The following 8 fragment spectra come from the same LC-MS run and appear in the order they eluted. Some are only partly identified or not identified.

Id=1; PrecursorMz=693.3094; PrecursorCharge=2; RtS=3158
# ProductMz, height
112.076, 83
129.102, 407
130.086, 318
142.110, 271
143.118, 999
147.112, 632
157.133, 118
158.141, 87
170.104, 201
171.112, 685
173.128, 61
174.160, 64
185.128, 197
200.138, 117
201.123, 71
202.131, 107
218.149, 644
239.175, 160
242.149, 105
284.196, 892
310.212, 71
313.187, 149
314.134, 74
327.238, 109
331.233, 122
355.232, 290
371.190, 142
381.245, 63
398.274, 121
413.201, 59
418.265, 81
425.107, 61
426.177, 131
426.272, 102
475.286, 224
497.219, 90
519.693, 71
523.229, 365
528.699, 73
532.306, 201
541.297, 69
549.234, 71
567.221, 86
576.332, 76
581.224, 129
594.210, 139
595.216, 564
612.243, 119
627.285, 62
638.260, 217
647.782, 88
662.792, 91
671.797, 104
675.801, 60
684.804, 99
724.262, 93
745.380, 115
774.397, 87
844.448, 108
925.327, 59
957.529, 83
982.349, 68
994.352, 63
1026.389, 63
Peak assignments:
  129.102 y1-H2O
  130.086 y1-NH3
  143.118 a2
  147.112 y1
  157.133 int. LA-CO
  171.112 b2
  185.128 int. LA
  200.138 y2-H2O
  201.123 y2-NH3
  218.149 y2
  284.196 b3
  327.238 a4
  331.233 y3
  355.232 b4
  398.274 a5
  418.265 y4
  426.272 b5
  475.286 y5
  576.332 y6
  594.210 b6
  774.397 y8-H2O
Peptide call: GILAADESTGSIAK with an iron(III) ion in place of three protons (+52.911 Da); the site is not settled - 90%

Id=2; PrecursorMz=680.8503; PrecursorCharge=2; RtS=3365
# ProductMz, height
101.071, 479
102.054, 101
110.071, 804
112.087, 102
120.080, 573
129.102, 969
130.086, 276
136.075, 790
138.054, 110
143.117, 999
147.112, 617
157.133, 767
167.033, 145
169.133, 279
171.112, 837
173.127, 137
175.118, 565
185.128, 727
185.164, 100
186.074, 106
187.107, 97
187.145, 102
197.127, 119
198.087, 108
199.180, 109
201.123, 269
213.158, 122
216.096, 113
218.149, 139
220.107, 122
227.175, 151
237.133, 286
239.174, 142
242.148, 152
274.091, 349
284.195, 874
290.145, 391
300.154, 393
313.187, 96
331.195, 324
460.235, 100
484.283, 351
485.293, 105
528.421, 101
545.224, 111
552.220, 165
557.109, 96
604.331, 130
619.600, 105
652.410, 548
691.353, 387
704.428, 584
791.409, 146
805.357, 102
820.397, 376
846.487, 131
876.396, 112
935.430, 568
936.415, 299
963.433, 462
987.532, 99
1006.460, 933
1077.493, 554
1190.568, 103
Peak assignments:
  102.054 E immonium
  129.102 y1-H2O
  130.086 y1-NH3
  143.117 a2
  147.112 y1
  171.112 b2
  201.123 y2-NH3
  218.149 y2
  284.195 b3
  300.154 int. S(+27.99)IA
  604.331 y6
  691.353 y7
  820.397 y8
  935.430 y9
  1006.460 y10
  1077.493 y11
  1190.568 y12
Peptide call: GILAADESTGS(+27.99)IAK - 60%; GILAADEST(+27.99)GSIAK - 25%
The fragments leave the site open.

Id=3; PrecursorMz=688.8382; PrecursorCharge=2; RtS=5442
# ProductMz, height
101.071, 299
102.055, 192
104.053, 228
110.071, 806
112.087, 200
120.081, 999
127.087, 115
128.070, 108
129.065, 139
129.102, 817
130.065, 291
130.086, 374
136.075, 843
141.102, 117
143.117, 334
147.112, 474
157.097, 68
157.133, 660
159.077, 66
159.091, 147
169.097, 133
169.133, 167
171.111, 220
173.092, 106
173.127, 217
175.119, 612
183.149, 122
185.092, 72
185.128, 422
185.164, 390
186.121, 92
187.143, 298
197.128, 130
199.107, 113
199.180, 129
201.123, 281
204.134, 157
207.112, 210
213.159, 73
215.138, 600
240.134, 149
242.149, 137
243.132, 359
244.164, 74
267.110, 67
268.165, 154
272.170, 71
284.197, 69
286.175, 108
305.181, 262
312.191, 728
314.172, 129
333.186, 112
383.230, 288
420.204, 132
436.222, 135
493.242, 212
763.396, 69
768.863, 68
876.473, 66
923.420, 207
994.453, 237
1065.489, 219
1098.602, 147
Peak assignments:
  102.055 E immonium
  104.053 M immonium
  129.102 y1-H2O
  130.086 y1-NH3
  147.112 y1
  171.111 a2
  199.107 b2
  201.123 y2-NH3
  284.197 a3
  312.191 b3
  383.230 b4
  436.222 y4
  493.242 y5
  923.420 y9
  994.453 y10
  1065.489 y11
Peptide call: (+27.99)-GILAADESVGSMAK - 85%

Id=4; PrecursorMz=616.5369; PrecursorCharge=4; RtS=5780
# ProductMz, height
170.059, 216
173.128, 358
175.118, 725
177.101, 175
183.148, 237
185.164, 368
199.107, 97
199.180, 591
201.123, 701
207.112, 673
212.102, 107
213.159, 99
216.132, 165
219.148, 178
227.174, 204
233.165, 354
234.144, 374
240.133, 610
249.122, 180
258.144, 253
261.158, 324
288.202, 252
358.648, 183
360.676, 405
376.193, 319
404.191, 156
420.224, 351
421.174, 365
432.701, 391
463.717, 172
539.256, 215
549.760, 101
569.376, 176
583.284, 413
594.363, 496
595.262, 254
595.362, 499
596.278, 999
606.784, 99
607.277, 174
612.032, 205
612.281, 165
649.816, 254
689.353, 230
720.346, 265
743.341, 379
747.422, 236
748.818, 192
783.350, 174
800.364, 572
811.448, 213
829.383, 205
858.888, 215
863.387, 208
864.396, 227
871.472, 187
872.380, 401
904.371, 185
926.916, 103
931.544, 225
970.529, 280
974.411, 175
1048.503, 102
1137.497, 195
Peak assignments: none made
Peptide call: unidentified

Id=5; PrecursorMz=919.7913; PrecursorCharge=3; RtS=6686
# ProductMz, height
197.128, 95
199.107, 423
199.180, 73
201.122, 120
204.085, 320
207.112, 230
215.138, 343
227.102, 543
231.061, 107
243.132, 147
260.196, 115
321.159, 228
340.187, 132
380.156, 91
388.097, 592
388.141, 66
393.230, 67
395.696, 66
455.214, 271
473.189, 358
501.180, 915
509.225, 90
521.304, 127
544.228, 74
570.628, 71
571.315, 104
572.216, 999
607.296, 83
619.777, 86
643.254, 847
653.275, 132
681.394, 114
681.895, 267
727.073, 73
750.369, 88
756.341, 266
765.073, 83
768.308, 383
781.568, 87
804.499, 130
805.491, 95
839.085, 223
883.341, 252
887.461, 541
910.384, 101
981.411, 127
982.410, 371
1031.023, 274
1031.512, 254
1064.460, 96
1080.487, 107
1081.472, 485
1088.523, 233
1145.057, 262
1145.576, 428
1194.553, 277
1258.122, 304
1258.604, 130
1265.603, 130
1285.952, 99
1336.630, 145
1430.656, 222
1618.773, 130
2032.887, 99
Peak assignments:
  215.138 a2
  243.132 b2
  260.196 y2
  340.187 b3
  521.304 y4
  750.369 y14-H2O++
  804.499 y7
  1031.023 y20++
  1088.523 y21++
  1145.057 y22++
  1258.122 y24++
Peptide call: IEPELDGSAQVTSHDASTN(+0.98)GLINFIK - 85%

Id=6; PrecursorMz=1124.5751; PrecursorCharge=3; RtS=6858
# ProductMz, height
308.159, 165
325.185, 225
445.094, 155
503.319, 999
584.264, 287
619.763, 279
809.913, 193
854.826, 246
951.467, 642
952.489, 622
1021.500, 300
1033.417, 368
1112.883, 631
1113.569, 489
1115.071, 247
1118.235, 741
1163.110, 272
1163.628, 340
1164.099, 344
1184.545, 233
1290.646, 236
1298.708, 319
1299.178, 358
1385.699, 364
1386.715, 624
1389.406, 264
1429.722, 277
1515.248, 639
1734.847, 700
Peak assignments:
  325.185 b3-H2O
  503.319 y5
  584.264 b6-NH3
  809.913 b16-H2O++
  951.467 y9
  1021.500 y19++
  1118.235 precursor-H2O+++
  1163.110 y22++
  1290.646 y12-NH3
  1298.708 y25++
  1385.699 y26++
  1734.847 y16
Peptide call: QTIGNSC(+71.04)GTIGLIHAVANNQDKLGFEDGSVLK via the M+1 peak - 55%

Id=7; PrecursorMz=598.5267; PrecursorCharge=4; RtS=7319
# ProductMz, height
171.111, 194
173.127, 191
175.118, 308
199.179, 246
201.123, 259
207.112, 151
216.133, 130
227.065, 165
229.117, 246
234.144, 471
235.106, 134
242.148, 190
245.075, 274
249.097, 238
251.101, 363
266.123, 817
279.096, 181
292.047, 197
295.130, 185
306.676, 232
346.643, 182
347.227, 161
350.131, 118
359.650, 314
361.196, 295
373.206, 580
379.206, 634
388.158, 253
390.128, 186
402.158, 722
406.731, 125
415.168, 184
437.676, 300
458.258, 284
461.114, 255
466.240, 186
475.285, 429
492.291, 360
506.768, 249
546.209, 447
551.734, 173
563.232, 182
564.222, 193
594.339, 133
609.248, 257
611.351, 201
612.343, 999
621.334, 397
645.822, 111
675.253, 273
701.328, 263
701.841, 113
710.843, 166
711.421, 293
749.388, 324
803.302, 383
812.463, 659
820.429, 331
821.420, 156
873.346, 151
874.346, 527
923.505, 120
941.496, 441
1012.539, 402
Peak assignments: none made
Peptide call: no reliable match

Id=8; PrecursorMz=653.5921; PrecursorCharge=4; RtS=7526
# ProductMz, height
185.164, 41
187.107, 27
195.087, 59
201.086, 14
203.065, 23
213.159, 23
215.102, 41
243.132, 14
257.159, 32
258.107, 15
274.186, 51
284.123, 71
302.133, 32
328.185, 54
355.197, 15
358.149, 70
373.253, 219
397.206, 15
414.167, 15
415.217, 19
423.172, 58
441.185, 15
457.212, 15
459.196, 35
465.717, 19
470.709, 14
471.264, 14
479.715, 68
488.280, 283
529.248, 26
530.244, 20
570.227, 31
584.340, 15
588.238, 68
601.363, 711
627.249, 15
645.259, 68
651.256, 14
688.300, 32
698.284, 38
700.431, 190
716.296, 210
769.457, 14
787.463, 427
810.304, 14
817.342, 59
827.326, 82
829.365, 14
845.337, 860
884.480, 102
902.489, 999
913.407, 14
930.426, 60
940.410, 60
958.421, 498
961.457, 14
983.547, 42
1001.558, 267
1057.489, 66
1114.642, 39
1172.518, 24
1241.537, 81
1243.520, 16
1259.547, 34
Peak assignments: none made
Peptide call: no reliable match

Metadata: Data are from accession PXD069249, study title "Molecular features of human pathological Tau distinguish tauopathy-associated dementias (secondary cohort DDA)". The analysed material came from Homo sapiens. Brain homogenised, sarkosyl-insoluble fraction isolated, FASP digestion with trypsin, C18 desalting; nanoLC (120 min gradient, C18) on Q Exactive, label-free DDA with HCD. Sample details: material: brain tissue, Brodmann area 39; extract: sarkosyl-insoluble fraction; clinical group: corticobasal degeneration. The peptides result from digestion with trypsin. Fragmentation was carried out by HCD, with Q Exactive HF as the instrument.